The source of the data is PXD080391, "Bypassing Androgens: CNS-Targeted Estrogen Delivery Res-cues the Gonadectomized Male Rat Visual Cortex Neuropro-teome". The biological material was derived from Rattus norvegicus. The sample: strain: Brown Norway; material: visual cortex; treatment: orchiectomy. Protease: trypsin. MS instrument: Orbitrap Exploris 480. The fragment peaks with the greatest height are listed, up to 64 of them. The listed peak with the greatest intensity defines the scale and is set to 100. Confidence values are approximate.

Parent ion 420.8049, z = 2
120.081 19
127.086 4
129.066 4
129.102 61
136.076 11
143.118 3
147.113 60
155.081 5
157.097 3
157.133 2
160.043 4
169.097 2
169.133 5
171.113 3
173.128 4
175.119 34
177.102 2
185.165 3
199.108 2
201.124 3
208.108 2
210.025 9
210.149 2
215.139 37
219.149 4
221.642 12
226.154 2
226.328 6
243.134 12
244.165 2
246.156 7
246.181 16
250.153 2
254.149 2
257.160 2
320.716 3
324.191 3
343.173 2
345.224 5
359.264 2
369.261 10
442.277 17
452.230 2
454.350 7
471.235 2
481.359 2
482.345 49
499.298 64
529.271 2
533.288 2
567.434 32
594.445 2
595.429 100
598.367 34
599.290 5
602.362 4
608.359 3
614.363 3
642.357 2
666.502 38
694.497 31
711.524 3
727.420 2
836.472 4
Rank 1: RVILLVK, 0.95
Modified residues: none
Elemental formula: C40H77N11O8
Error: -0.5 ppm
Backbone bonds with an ion: 4 of 6
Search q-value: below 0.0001
Precursor neutral mass: 839.595 Da
Stretches of unproven order: R1-I3
Fragment ions:
595.43  b5
129.10  y1-18
147.11  y1
482.35  b4
666.50  a6
567.43  a5
694.50  b6
246.18  y2
369.26  b3
454.35  a4
359.26  y3
Probable second peptide in the scan: ELVGPVAR, charge 2, m/z 420.75; its peaks: y1 175.12, b2 243.13, y2 246.16, y3 345.22, y4 442.28, y5 499.30, y6 598.37